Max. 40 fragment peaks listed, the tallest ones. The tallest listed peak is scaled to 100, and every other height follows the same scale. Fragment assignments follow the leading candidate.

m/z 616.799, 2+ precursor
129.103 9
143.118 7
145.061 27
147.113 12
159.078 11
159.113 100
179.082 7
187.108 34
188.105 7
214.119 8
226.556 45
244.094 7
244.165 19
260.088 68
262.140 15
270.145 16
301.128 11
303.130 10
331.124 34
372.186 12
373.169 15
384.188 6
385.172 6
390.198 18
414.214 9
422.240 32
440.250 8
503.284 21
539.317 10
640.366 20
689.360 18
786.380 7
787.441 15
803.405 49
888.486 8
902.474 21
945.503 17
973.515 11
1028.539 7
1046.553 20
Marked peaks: y1-H2O 129.10, b2 145.06, y1 147.11, int. VN 214.12, int. QD 244.09, b3 260.09, y2 262.14, int. NW 301.13, a4 303.13, b4 331.12, y3-H2O 372.19, y3-NH3 373.17, y3 390.20, int. NWL 414.21, y4 503.28, y5 689.36, y6-NH3 786.38, y6 803.41, y7 902.47, y8 973.52
Peptide matches: {"SGDAVNWLQDK": "99%"}
Modified residues: none
Molecular formula: C53H81N15O19
Calculated mass: 1231.5833 Da
Share of listed intensity explained: 49%
Precursor neutral mass: 1231.583 Da
Residues the ladder does not order: S1-G2

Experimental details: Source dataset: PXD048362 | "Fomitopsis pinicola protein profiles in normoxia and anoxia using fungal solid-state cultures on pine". Biological source: Fomitopsis pinicola. The proteins were cleaved with trypsin. The spectra were recorded on Orbitrap Exploris 480.